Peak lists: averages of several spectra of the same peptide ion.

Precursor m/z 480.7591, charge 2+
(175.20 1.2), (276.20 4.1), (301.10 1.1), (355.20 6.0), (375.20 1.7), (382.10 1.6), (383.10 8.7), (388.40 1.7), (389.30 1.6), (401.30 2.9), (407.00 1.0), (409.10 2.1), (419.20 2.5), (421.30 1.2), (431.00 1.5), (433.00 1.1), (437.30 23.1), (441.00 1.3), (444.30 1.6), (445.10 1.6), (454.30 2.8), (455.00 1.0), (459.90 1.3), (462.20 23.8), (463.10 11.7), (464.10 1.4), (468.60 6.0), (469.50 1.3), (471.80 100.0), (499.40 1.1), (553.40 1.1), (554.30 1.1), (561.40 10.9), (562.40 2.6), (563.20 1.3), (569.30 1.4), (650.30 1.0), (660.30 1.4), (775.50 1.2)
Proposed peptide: QGDVVSVTR, 0.99
Modifications: none; Formula: C39H69N13O15; Backbone bonds with an ion: 3 of 8; From protein: Large ribosomal subunit protein bL9m (SPCC777.17c, Q9P801); Protein positions: 55-63; Taxon: Schizosaccharomyces pombe; Residues whose order the peaks leave open: Q1-V4, S6-V7, T8-R9
Fragment ions:
m/z 276.20: y2 +TR
m/z 462.20: y4 +SV
m/z 561.40: y5 +V
m/z 383.10: b4-17
m/z 471.80: precursor-18^2
m/z 562.40: y5 M+1

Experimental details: Taxon: Schizosaccharomyces pombe. Fragmentation method: CID. Fragment masses are of low resolution, good to about 0.5 m/z.